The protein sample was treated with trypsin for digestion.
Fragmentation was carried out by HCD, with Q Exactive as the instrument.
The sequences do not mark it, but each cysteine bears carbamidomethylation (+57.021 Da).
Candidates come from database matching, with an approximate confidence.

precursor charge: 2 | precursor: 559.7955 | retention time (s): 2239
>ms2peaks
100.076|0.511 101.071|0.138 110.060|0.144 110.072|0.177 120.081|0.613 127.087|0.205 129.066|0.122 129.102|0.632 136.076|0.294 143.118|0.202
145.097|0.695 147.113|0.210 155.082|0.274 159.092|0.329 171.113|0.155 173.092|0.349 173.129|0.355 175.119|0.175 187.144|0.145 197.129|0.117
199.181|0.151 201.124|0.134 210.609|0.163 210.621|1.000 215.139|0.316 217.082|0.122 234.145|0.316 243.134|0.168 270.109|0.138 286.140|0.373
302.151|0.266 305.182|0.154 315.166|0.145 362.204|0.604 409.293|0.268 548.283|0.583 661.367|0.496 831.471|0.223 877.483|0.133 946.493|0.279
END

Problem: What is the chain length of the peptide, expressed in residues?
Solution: Number of residues: 11.

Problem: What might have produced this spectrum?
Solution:
1. ATDGLLWGASK, almost certain, 99%

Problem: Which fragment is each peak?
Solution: 129.102 (y1-H2O), 145.097 (a2), 147.113 (y1), 155.082 (b2-H2O), 159.092 (imm W), 173.092 (b2), 234.145 (y2), 270.109 (b3-H2O), 286.140 (DGL internal), 305.182 (y3), 362.204 (y4), 548.283 (y5), 661.367 (y6), 831.471 (y8), 946.493 (y9)

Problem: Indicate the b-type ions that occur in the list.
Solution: b2.

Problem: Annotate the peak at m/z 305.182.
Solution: Assignment for m/z 305.182: y3, i.e. the last 3 residues (ASK), charge 1+.

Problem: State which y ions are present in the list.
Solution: y1, y2, y3, y4, y5, y6, y8 and y9.

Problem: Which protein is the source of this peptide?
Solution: Elongation factor 1-beta (A0A1I8H1D8), residues 154 to 164 (other genes whose proteins hold it: 8).